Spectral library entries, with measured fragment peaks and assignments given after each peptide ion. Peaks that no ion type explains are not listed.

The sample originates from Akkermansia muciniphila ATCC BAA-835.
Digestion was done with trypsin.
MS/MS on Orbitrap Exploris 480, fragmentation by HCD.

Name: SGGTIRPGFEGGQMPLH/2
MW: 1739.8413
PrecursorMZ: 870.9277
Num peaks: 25
104.053 30 M immonium
110.071 231 H immonium
156.077 999 y1
269.160 62 y2
348.203 32 y3-H2O
366.214 640 y3
398.203 34 b5-H2O
497.254 92 y4
572.315 166 b6
622.804 145 b13++
688.325 63 b14++
736.855 37 b15++
739.355 50 y7
861.924 122 prec-H2O++
862.421 176 prec-NH3++
873.459 25 b9
1002.502 84 b10
1116.547 50 b12
1169.542 121 y11
1216.608 53 a13
1244.604 199 b13
1347.648 350 a14
1375.643 637 b14
1557.787 170 a16
1585.780 349 b16
How sure: 0.99

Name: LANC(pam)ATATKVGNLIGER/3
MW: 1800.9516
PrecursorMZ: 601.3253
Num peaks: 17
157.133 494 a2
175.119 533 y1
185.129 390 b2
299.174 221 b3
361.183 227 y3
543.819 186 y10++
579.337 235 y11++
629.860 610 y12++
665.379 593 y13++
752.403 419 y14++
758.413 999 y7
809.425 484 y15++
836.428 185 y16-NH3++
844.942 442 y16++
857.485 642 y8
985.579 212 y9
1086.635 277 y10
How sure: 0.90